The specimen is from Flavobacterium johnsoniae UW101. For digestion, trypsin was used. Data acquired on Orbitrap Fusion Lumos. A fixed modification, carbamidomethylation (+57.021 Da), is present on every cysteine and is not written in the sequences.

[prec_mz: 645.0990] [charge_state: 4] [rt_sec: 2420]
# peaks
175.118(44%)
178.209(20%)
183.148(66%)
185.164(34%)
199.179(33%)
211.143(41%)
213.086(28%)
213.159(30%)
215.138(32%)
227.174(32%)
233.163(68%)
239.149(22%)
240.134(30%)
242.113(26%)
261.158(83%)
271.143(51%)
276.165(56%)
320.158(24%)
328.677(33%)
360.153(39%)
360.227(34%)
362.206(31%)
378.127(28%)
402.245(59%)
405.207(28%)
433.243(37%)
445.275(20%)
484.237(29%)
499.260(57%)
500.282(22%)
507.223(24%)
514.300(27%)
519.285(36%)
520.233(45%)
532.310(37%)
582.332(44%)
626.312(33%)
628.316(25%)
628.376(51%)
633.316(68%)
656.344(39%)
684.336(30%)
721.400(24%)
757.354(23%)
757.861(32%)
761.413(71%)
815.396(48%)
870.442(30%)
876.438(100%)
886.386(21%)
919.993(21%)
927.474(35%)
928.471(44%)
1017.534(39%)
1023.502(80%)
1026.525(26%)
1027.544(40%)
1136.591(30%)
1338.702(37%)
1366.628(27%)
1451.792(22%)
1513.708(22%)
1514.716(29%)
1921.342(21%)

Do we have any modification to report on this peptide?
No modification to report.

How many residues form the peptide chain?
Peptide length = 22 residues.

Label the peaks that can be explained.
y1 +R: 175.12
y2 +T: 276.17
y3 +E: 405.21
y4 +D: 520.23
y5 +L: 633.32
y6 +K: 761.41
y7 +D: 876.44
y8 +F: 1023.50
y9 +I: 1136.59
y10 2+ +D: 626.31
y12 +FD: 1513.71
y12 2+: 757.35
y14 2+ +LL: 870.44
b5: 500.28
b6 +K: 628.38
b13 2+: 721.40
b2-H2O: 239.15
b2-NH3: 240.13
internal FDD: 378.13
y12 2+ M+1: 757.86
y12 M+1: 1514.72

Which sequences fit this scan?
KQSGVKPILLFDDIFDKLDETR [99%]

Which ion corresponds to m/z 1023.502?
m/z 1023.502 is identified as y8, representing the last 8 residues (FDKLDETR), charge 1+.

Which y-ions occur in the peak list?
y1, y2, y3, y4, y5, y6, y7, y8, y9, y10, y12 and y14.

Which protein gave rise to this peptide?
DNA replication and repair protein RecF (recF, A5FNH5), residues 296 to 317.